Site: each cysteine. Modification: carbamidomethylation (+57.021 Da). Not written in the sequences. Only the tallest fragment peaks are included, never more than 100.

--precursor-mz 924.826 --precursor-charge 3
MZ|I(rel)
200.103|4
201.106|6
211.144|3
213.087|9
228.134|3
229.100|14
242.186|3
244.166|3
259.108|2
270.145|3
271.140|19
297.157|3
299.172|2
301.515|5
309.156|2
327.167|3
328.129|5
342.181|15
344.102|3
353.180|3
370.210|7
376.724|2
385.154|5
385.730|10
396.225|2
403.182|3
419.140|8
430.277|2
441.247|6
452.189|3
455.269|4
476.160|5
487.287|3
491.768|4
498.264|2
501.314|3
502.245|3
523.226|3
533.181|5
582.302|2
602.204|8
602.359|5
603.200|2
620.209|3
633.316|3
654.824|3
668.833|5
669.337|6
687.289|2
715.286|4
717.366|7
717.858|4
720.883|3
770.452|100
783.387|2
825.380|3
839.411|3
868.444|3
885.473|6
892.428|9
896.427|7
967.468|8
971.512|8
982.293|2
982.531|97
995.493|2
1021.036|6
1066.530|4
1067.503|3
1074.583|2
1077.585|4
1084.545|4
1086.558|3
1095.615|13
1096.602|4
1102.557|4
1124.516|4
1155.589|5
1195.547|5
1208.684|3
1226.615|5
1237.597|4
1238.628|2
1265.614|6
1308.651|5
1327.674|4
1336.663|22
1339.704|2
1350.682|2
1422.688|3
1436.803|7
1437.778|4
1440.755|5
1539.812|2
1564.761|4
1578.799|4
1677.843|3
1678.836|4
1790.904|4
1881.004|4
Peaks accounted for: {"430.28": "y4", "501.31": "y5 +A", "602.36": "y6 +T", "770.45": "y8 +PA", "385.73": "y8(2+)", "885.47": "y9 +D", "982.53": "y10 +P", "491.77": "y10(2+)", "1095.62": "y11 +L", "1208.68": "y12 +L", "1436.80": "y14 +PM", "1881.00": "y18", "271.14": "b3 +AAQ", "370.21": "b4 +V", "441.25": "b5 +A", "498.26": "b6 +G", "892.43": "b10", "1102.56": "b12 +PI", "1265.61": "b13 +Y", "633.32": "b13(2+)", "1336.66": "b14 +A", "668.83": "b14(2+)", "717.37": "b15(2+) +P", "1564.76": "b16 +M", "1677.84": "b17 +L", "839.41": "b17(2+)", "1790.90": "b18 +L", "376.72": "y8-H2O(2+)", "868.44": "y9-NH3", "1077.59": "y11-H2O", "353.18": "b4-NH3", "1084.55": "b12-H2O", "200.10": "internal AQ", "201.11": "internal PM-CO", "211.14": "internal PI", "213.09": "internal PD", "228.13": "internal QV", "229.10": "internal PM", "270.15": "internal PAT", "299.17": "internal AQV", "455.27": "internal PMLL", "669.34": "b14(2+) isotope", "1678.84": "b17 isotope"}
Candidate peptides: {"AAQVAGGEAHPIYAPMLLPDPATAAALR": "almost certain"}
Molecular formula: C124H198N34O36S
Explained intensity: 66%
Bond coverage: 17 of 27
Observed mass: 2771.456 Da
Order taken from the database: A1-Q3, G7-H10, P11-I12, P21-A22, A25-R28

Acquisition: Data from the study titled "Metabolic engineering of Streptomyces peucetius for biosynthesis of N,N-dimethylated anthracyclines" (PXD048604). organism=Streptomyces peucetius subsp. caesius. Biomass lysed in SDS buffer, chloroform-methanol precipitation, RapiGest, DTT/iodoacetamide, trypsin digestion, StageTip C18 desalting; nanoLC (HSS T3 C18) on Q Exactive HF, positive DDA, MaxQuant LFQ. Protease: trypsin. Spectra were recorded on Q Exactive HF using HCD fragmentation.